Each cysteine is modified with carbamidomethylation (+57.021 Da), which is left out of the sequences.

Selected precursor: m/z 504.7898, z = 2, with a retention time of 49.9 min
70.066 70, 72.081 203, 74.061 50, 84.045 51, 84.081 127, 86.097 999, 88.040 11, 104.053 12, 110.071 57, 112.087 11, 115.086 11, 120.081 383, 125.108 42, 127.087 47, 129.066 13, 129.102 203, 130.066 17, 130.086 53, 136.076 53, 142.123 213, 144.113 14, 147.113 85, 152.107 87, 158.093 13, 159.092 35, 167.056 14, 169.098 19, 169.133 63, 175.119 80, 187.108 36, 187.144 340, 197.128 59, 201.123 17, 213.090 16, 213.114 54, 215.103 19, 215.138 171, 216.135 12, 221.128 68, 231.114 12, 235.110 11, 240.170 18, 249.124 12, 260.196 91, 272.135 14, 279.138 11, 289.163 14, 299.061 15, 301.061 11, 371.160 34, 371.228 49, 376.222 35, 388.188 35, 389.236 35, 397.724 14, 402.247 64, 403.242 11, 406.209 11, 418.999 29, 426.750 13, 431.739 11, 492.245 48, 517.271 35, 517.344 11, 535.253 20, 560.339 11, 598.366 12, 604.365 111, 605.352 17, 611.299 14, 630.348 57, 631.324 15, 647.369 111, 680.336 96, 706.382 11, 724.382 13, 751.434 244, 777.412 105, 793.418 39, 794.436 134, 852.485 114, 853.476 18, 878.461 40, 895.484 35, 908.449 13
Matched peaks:
  147.113 y(1)
  260.196 y(2)
  389.236 y(3)
  560.339 y(4)
  647.369 y(5)
  794.436 y(6)
  397.724 y(6)(2+)
  895.484 y(7)
  215.138 b(2)
  431.739 b(7)(2+)
  129.102 y(1)-18
  130.086 y(1)-17
  371.228 y(3)-18
  630.348 y(5)-17
  777.412 y(6)-17
  878.461 y(7)-17
  197.128 b(2)-18
  187.144 a(2)
  221.128 internal-TF-28
  231.114 internal-TF-18
  249.124 internal-TF
  406.209 internal-FSK[Carbamyl]
  535.253 internal-FSK[Carbamyl]E
  74.061 Imm-T
  84.045 Imm-E-18
  84.081 Imm-K-17
  86.097 Imm-L/I
  120.081 Imm-F
Candidates, best first:
1) LTFSK[Carbamyl]ELK (prob. 90%)
Modified residues: carbamylation on K5 | Formula: C46H77N11O14 | Monoisotopic mass: 1007.5651 Da | Mass error: -0.1 ppm | Explained intensity: 59% | Bonds covered: 7 of 7 | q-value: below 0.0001 | Source protein: Uncharacterized protein (DPMN_105051, A0A9D4H8V6) | Residues the ladder does not order: none

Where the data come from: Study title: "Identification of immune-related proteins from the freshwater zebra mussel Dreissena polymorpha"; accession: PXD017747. This one is from Dreissena polymorpha. Peptides were generated by digestion with trypsin. Tandem mass spectra were obtained on Q Exactive HF.